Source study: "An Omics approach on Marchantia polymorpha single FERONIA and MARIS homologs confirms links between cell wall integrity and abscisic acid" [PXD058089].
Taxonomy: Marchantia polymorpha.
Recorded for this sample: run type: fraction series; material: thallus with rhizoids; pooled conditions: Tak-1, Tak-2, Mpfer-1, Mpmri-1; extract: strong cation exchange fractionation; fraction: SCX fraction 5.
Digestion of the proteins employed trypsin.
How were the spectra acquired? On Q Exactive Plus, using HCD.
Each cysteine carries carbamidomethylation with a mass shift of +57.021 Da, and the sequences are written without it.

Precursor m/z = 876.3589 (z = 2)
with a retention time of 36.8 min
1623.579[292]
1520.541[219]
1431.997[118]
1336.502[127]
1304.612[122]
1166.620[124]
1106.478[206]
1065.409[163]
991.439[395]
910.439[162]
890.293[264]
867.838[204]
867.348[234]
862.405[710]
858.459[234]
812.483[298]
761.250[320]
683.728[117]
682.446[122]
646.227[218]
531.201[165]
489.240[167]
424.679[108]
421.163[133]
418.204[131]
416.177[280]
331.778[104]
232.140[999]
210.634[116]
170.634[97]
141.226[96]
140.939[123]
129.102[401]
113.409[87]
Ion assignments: 232.14 is y2 +GR, 418.20 is y4 +AD, 489.24 is y5 +A, 862.41 is y8 +PEF, 991.44 is y9 +E, 1106.48 is y10 +D, 1336.50 is y12 +DD, 1623.58 is y15 +GDD, 416.18 is b4, 531.20 is b5 +D, 646.23 is b6 +D, 761.25 is b7 +D, 890.29 is b8 +E, 1520.54 is b14, 867.35 is parent-H2O^2+, 867.84 is parent-NH3^2+
ID: KGDDDDDEPEFAADGR
Posterior probability: 90%
Formula: C70H102N20O33
Cleavages seen: 9 of 15
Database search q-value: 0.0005
Neutral mass: 1750.703 Da
Order taken from the database: G2-D4, P9-F11, A13-D14, G15-R16